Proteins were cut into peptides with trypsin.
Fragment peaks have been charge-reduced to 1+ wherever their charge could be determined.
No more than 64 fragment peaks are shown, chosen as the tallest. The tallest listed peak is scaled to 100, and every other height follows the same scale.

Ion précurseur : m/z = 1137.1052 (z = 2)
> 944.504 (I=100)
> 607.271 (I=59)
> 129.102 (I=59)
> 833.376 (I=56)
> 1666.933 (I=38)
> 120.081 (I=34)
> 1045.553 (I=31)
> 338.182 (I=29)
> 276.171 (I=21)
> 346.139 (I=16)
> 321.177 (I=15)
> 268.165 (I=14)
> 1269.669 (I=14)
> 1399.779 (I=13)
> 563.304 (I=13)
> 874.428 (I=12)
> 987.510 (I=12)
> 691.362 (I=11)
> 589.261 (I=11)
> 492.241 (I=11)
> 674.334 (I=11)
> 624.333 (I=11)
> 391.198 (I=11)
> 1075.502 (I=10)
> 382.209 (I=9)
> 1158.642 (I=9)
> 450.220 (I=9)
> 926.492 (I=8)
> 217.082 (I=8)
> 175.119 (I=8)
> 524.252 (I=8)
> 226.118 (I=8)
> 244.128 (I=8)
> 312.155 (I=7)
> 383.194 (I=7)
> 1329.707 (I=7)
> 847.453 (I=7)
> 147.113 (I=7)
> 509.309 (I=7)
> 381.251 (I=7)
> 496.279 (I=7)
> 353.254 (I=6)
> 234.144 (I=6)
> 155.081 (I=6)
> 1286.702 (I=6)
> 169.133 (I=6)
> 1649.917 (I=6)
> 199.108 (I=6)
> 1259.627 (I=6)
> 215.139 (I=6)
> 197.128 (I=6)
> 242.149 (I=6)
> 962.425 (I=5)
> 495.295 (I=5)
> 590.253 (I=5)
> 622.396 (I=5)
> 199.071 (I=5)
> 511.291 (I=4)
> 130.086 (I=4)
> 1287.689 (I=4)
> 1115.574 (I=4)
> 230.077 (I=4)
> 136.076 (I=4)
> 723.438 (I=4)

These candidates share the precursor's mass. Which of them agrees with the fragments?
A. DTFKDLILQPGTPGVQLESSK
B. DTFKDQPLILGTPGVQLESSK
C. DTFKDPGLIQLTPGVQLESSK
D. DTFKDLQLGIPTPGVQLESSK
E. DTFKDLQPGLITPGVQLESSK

DTFKDPGLIQLTPGVQLESSK, listed as C. Series b and y, matched ions: 14 for A, 14 for B, 20 for C, 14 for D and 16 for E.

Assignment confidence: confident, 99%
Peak labels: 120.08 immonium F | 129.10 y1-H2O | 130.09 y1-NH3 | 147.11 y1 | 155.08 int PG | 197.13 int LT-H2O | 199.07 b2-H2O | 199.11 int TP | 215.14 int LT | 217.08 b2 | 234.14 y2 | 242.15 int IQ | 244.13 int KD | 268.17 int PGL | 276.17 int FK | 321.18 y3 | 346.14 b3-H2O | 381.25 int PGLI | 382.21 int PGVQ | 383.19 int DPGL | 391.20 int FKD | 450.22 y4 | 492.24 b4 | 495.30 int PGVQL | 509.31 int PGLIQ | 563.30 y5 | 589.26 b5-H2O | 607.27 b5 | 622.40 int PGLIQL | 624.33 int PGVQLE | 674.33 y6-NH3 | 691.36 y6 | 847.45 y8 | 874.43 b8 | 926.49 y9-H2O | 944.50 y9 | 987.51 b9 | 1045.55 y10 | 1115.57 b10 | 1158.64 y11 | 1269.67 y12-NH3 | 1286.70 y12 | 1329.71 b12 | 1399.78 y13 | 1649.92 y16-NH3 | 1666.93 y16